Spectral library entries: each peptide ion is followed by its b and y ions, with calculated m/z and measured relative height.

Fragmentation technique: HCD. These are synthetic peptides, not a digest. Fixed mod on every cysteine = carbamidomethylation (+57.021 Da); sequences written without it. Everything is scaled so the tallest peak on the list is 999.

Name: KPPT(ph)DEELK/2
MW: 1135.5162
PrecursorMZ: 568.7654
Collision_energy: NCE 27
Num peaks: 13
147.113 280 y1
226.155 390 b2
260.197 579 y2
389.239 60 y3
504.718 999 y8++
518.282 170 y4
619.249 180 b5
633.309 140 y5
748.291 110 b6
877.334 529 b7
911.376 420 y7
990.418 340 b8
1008.429 400 y8

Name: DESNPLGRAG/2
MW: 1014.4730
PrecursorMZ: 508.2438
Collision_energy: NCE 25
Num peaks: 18
147.076 20 y2
245.077 360 b2
285.672 190 y6++
303.178 30 y3
332.109 80 b3
342.693 40 y7++
360.199 220 y4
386.209 30 y8++
435.209 20 b8++
446.152 90 b4
470.728 10 b9++
473.283 60 y5
543.205 20 b5
570.336 999 y6
656.289 20 b6
684.379 170 y7
771.411 310 y8
869.411 20 b8

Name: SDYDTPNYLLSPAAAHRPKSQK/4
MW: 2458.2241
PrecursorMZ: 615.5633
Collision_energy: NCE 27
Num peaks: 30
203.066 120 b2
362.203 20 y3
366.130 30 b3
397.563 130 y11+++
426.574 90 y12+++
464.269 20 y13+++
476.278 20 y8++
481.157 30 b4
511.796 30 y9++
547.315 50 y10++
582.204 110 b5
587.351 40 y5
595.841 669 y11++
626.683 290 y17+++
639.357 779 y12++
660.366 120 y18+++
695.899 999 y13++
743.452 30 y6
752.441 260 y14++
753.062 10 y20+++
793.300 110 b7
833.973 110 y15++
880.511 20 y7
890.995 30 y16++
939.521 70 y17++
951.548 20 y8
956.363 170 b8
990.045 20 y18++
1069.447 50 b9
1190.675 10 y11

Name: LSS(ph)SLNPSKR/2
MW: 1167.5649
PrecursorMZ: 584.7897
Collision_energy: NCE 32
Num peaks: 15
175.119 200 y1
201.123 140 b2
301.174 80 y5++
303.214 30 y2
357.716 30 y6++
368.122 40 b3
390.246 50 y3
401.233 120 y7++
484.732 60 y8++
487.299 999 y4
601.342 889 y5
682.281 40 b6
714.426 200 y6
801.458 569 y7
968.456 60 y8

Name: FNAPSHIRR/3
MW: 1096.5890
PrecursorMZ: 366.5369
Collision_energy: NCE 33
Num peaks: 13
175.119 689 y1
262.119 220 b2
291.185 120 y4++
331.220 40 y2
333.156 30 b3
334.701 230 y5++
383.228 999 y6++
418.746 889 y7++
444.304 50 y3
475.768 729 y8++
581.363 40 y4
668.395 60 y5
765.448 90 y6

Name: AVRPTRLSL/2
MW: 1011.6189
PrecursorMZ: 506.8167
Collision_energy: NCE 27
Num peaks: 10
132.102 130 y1
171.113 174 b2
219.134 304 y2
327.214 434 b3
341.211 261 b6++
397.753 87 b7++
421.764 43 y7++
441.269 261 b8++
471.298 43 y8++
686.420 999 y6

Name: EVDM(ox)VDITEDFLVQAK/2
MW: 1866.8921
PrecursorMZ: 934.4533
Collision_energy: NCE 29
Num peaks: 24
147.113 60 y1
218.150 180 y2
229.118 50 b2
344.145 140 b3
346.208 410 y3
445.277 340 y4
475.253 20 y8++
491.181 280 b4
558.361 150 y5
590.249 150 b5
705.276 90 b6
705.429 160 y6
762.884 20 y13++
818.360 70 b7
820.456 170 y7
919.408 20 b8
949.499 300 y8
1050.547 989 y9
1163.631 340 y10
1278.658 999 y11
1310.546 20 b11
1377.726 320 y12
1524.761 30 y13
1639.788 50 y14

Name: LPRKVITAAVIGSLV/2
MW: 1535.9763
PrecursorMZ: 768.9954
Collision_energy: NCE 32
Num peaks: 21
118.086 20 y1
211.144 619 b2
231.170 160 y2
318.202 20 y3
375.224 30 y4
440.292 80 b8++
475.811 470 b9++
488.308 120 y5
525.345 999 b10++
581.887 400 b11++
610.398 130 b12++
653.914 210 b13++
707.493 120 b6
710.456 70 b14++
808.540 50 b7
879.577 80 b8
950.615 210 b9
1049.683 430 b10
1162.767 170 b11
1219.788 80 b12
1306.821 90 b13

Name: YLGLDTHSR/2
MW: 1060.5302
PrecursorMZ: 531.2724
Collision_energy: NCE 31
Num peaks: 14
175.119 30 y1
262.151 30 y2
277.155 120 b2
308.146 10 y5++
334.176 100 b3
364.688 30 y6++
393.199 130 y7++
399.210 40 y3
449.741 110 y8++
500.258 180 y4
615.284 220 y5
728.369 70 y6
785.390 999 y7
898.474 120 y8

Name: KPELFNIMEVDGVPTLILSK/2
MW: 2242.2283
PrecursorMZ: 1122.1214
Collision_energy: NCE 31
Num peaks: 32
147.113 120 y1
226.155 170 b2
234.145 390 y2
347.229 490 y3
355.198 130 b3
460.313 290 y4
468.282 210 b4
573.397 110 y5
615.350 200 b5
658.831 60 b11++
674.445 50 y6
687.342 160 b12++
729.393 150 b6
736.876 130 b13++
771.497 999 y7
842.477 360 b7
892.469 60 b16++
927.587 200 y9
973.518 160 b8
1042.614 180 y10
1058.074 40 y19++
1102.560 160 b9
1141.683 110 y11
1201.629 160 b10
1270.725 100 y12
1316.656 170 b11
1373.677 180 b12
1401.766 300 y13
1472.745 789 b13
1628.893 60 y15
1783.930 40 b16
1897.014 60 b17

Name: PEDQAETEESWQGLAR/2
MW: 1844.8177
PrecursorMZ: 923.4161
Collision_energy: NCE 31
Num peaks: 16
175.119 330 y1
227.103 440 b2
246.156 180 y2
342.130 729 b3
416.262 200 y4
470.188 470 b4
541.225 350 b5
544.320 160 y5
670.268 100 b6
730.399 370 y6
817.432 450 y7
946.474 529 y8
1075.517 500 y9
1176.564 999 y10
1305.607 709 y11
1376.644 599 y12

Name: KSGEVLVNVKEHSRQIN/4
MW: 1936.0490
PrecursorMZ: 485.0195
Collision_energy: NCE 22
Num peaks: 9
133.061 143 y1
441.909 285 y11+++
479.604 143 y12+++
501.267 571 b5
602.339 285 b16+++
603.659 428 y16+++
612.826 999 y10++
614.351 571 b6
662.360 714 y11++

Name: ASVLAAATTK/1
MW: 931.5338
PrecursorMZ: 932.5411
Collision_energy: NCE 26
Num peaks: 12
258.145 150 b3
349.208 769 y3
371.229 300 b4
420.245 999 y4
442.266 490 b5
491.282 899 y5
513.303 649 b6
562.320 579 y6
584.340 509 b7
675.404 440 y7
685.388 430 b8
786.436 150 b9